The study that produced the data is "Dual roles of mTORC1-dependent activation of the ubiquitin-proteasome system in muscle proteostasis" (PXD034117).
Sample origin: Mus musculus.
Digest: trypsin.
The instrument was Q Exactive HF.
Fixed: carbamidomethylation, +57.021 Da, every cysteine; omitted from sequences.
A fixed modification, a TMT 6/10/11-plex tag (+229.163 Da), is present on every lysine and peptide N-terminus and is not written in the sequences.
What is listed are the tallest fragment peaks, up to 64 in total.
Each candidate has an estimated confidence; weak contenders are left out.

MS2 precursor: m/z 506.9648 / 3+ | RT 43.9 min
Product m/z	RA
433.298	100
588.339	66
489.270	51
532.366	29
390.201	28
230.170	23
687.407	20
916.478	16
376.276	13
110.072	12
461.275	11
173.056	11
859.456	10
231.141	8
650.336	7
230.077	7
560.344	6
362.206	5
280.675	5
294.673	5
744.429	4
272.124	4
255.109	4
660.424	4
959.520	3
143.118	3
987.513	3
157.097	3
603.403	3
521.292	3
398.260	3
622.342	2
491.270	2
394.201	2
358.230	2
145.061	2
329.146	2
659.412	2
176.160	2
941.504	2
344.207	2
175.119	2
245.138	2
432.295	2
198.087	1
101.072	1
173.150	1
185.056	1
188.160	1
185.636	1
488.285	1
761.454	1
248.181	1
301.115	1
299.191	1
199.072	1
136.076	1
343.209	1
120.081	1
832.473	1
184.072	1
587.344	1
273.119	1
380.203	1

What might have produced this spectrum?
CVVVGDGAVGK
Match probability: 99%
Could also be: -

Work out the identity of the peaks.
y1 (376.276) | y2 (433.298) | y3 (532.366) | y4 (603.403) | y5 (660.424) | y7 (832.473) | y9(3+) (344.207) | b1 (390.201) | b2 (489.270) | b3 (588.339) | b4 (687.407) | b5 (744.429) | b6 (859.456) | b7 (916.478) | b8 (987.513) | a1 (362.206) | a2 (461.275) | a3 (560.344) | a4 (659.412) | a8 (959.520) | int(GD-CO) (145.061) | int(VG) (157.097) | int(GD) (173.056) | int(GDG) (230.077) | int(VGD) (272.124) | int(GDGA) (301.115) | int(VGDG) (329.146) | tag ion (230.170)